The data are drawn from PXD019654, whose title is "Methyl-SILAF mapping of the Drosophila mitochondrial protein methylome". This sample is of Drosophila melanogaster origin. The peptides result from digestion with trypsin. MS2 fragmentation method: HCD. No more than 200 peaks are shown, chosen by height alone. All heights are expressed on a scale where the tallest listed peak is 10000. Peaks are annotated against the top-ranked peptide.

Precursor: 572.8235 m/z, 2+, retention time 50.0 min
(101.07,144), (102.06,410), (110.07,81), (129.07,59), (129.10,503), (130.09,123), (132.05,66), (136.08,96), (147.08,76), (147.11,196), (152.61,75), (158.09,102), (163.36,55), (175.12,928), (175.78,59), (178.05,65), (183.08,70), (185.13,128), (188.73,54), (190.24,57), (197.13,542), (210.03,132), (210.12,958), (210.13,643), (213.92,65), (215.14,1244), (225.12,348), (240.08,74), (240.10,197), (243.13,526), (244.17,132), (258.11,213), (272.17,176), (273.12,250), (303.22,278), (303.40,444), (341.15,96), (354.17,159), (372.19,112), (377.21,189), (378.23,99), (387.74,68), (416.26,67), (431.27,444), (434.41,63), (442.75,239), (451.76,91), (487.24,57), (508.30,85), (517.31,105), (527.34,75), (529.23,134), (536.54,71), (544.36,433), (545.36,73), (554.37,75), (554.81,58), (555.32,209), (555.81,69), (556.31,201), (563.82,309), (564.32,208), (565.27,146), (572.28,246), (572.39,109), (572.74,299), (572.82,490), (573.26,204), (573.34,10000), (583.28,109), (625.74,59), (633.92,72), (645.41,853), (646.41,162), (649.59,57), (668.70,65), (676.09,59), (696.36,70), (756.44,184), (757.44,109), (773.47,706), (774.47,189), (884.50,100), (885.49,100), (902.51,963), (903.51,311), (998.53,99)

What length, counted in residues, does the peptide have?
Length: 9 residues.

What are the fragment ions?
215.14 (a2), 902.51 (y7), 645.41 (y5), 773.47 (y6), 243.13 (b2), 129.10 (y1-H2O), 572.82 (parent(2+)), 431.27 (y3), 544.36 (y4), 102.06 (a1), 225.12 (b2-H2O), 903.51 (y7+i), 563.82 (parent-H2O(2+)), 303.22 (y2), 442.75 (y7-H2O(2+)), 258.11 (int(EQ)), 564.32 (parent-H2O(2+)+i), 240.10 (int(EQ-H2O)), 147.11 (y1), 774.47 (y6+i), 756.44 (y6-NH3), 646.41 (y5+i), 354.17 (b3-H2O), 101.07 (imm. Q), 130.09 (y1-NH3), 757.44 (y6-NH3+i), 583.28 (b5-H2O), 885.49 (y7-NH3), 884.50 (y7-H2O), 998.53 (b8), 378.23 (y6-H2O(2+)), 451.76 (y7(2+)), 508.30 (y8(2+)), 527.34 (y4-NH3), 545.36 (y4+i), 696.36 (b6-H2O)

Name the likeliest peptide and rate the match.
ELEQTIQRK
Posterior probability: 0.99

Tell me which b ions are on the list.
b2 and b8.

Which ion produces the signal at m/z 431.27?
The peak at m/z 431.27 is the ion y3, which here means the last 3 residues (QRK), charge 1+.

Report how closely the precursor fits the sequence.
Using the theoretical m/z of 572.8197, one obtains an error of +6.7 ppm.

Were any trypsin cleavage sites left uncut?
It contains 1, located after R8.